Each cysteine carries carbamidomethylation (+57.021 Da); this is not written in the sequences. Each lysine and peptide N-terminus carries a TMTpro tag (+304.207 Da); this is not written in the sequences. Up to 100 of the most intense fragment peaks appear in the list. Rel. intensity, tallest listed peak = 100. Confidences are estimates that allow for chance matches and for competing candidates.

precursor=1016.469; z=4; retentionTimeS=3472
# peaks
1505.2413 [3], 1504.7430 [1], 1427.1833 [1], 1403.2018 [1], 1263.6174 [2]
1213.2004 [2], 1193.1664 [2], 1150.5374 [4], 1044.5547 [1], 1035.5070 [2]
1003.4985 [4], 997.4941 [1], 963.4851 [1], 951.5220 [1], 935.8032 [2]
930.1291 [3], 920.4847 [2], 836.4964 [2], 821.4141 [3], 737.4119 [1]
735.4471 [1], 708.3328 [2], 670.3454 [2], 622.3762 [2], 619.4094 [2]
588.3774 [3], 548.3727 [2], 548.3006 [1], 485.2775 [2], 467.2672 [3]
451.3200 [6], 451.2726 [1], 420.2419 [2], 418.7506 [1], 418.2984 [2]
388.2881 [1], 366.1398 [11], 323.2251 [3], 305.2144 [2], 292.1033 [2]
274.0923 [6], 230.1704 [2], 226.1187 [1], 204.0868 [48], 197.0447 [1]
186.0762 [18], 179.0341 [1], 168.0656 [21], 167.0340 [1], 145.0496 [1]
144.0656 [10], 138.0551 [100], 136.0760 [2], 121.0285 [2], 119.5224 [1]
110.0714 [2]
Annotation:
ion	m/z
oxonium HexNAc fragment	138.06
oxonium HexNAc	204.09
oxonium HexNAc-2H2O	168.07
oxonium HexNAc-H2O	186.08
oxonium HexHexNAc	366.14
oxonium HexNAc fragment	144.07
y1	451.32
Y1^3	1003.50
b7	1150.54
b4	821.41
Y1^2 M+1	1505.24
y2	588.38
Y0^3	935.80
immonium H	110.07
b1	420.24
y4	836.50
b6	1035.51
intact tag	305.21
b5	920.48
b3	708.33
b8	1263.62
immonium Y	136.08
y5	951.52
y3	735.45
Y0^2	1403.20
Y1^2	1504.74
b2	548.30
y4^2	418.75
Suggested sequence: DQCIVDDITYNVNDTFHK carrying about 1257 Da of N-glycan of unsettled composition (prob. 90%)
Precursor neutral mass: 4061.847 Da

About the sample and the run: Sample source (organism): Homo sapiens. Conditions of this sample: material: aortic valve leaflet; extract: guanidine HCl extract, glycopeptide enriched (HILIC-Z); multiplexed groups: control valve, noncalcified and calcified regions of diseased valve, pooled reference. The peptides result from digestion with trypsin. Instrument: Orbitrap Ascend; fragmentation: HCD.